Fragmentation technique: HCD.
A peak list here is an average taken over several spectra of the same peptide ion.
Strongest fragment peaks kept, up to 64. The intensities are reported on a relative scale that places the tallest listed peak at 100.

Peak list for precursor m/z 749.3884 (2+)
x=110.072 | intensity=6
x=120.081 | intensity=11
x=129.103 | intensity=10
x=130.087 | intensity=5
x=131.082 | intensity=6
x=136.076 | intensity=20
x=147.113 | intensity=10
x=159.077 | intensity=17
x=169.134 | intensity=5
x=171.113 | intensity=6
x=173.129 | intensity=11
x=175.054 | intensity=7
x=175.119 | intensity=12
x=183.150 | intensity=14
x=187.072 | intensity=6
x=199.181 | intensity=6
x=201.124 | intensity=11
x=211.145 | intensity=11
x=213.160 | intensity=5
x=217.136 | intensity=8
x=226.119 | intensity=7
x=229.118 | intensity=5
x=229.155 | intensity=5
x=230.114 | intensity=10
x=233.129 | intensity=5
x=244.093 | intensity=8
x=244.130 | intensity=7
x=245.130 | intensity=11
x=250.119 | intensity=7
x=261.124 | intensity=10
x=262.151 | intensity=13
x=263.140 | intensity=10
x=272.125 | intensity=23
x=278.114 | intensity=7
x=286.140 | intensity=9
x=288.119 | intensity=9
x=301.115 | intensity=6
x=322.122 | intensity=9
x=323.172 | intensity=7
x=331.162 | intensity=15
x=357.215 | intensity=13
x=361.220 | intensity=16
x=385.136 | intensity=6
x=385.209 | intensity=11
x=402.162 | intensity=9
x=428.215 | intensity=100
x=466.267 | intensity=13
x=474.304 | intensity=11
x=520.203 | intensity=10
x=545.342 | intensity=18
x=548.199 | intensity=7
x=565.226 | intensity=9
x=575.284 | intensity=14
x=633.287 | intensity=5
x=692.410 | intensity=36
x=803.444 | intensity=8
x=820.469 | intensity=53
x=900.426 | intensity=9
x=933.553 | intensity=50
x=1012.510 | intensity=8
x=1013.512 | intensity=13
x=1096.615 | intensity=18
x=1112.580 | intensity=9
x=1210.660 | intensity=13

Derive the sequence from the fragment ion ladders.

The neutral mass calculated from the precursor m/z 749.3884 and charge 2+ is 1496.762 Da.

From a start of water plus a proton (19.018), the y ions read from the C-terminal end:
y1 175.119: +156.101 = R
y2 262.151: +87.032 = S
y3 361.220: +99.069 = V
y4 474.304: +113.084 = L/I
y5 545.342: +71.038 = A
y6 692.410: +147.068 = F
y7 820.469: +128.059 = Q
y8 933.553: +113.084 = L/I
y9 1096.615: +163.062 = Y
y10 1210.660: +114.045 = N
Last y ion to MH+: 287.11 = tentatively T + W, order unknown

Take a proton (1.007) as the start and read the b series from the N-terminus:
b2 159.077: +158.070 = tentatively A + S, or G + T, order unknown
b3 288.119: +129.042 = E
b4 402.162: +114.043 = N
b5 565.226: +163.064 = Y

From these steps alone: <gap 158.070>ENYLQFALVSR. Mass does not tell L from I, so L stands for either.

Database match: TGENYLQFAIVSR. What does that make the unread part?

- TG: calculated 158.069, observed 158.070
Peptide mass: 1496.762 Da (calculated).

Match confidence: firm, 99%
Assignments:
  120.081 immonium F
  131.082 a2
  136.076 immonium Y
  159.077 b2
  175.119 y1
  187.072 internal-GE
  213.160 internal-IV
  244.093 internal-EN
  250.119 internal-NY-CO
  262.151 y2
  278.114 internal-NY
  288.119 b3
  301.115 internal-GEN
  361.220 y3
  385.136 b4-NH3
  402.162 b4
  474.304 y4
  545.342 y5
  548.199 b5-NH3
  565.226 b5
  692.410 y6
  803.444 y7-NH3
  820.469 y7
  933.553 y8
  1096.615 y9
  1210.660 y10